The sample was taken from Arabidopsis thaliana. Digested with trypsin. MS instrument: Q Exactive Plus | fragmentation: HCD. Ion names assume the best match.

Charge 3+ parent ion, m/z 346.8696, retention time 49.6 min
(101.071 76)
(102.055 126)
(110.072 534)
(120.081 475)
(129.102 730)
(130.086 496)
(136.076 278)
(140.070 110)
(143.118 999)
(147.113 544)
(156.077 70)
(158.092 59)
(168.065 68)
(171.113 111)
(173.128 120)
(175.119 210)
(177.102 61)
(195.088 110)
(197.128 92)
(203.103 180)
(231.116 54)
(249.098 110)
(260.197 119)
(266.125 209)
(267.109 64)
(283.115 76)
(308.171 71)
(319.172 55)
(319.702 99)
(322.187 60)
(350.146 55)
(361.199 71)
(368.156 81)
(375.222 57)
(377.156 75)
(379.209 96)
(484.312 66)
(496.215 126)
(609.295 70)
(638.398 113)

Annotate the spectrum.
101.071 (immonium Q) | 102.055 (immonium E) | 110.072 (immonium H) | 129.102 (y1-H2O) | 130.086 (y1-NH3) | 143.118 (a2) | 147.113 (y1) | 171.113 (b2) | 249.098 (int(EH-H2O)) | 260.197 (y2) | 266.125 (int(HQ)) | 267.109 (int(EH)) | 319.702 (y5²⁺) | 350.146 (int(TEH-H2O)) | 368.156 (int(TEH)) | 375.222 (y6-H2O²⁺) | 379.209 (int(HQL)) | 484.312 (y4-NH3) | 496.215 (int(TEHQ)) | 638.398 (y5)

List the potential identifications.
GLTEHQLLK (confidence 0.98)

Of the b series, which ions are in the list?
b2.

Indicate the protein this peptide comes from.
Small ribosomal subunit protein uS4c (rps4, P56799), residues 59 to 67.

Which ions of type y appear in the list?
y1, y2 and y5.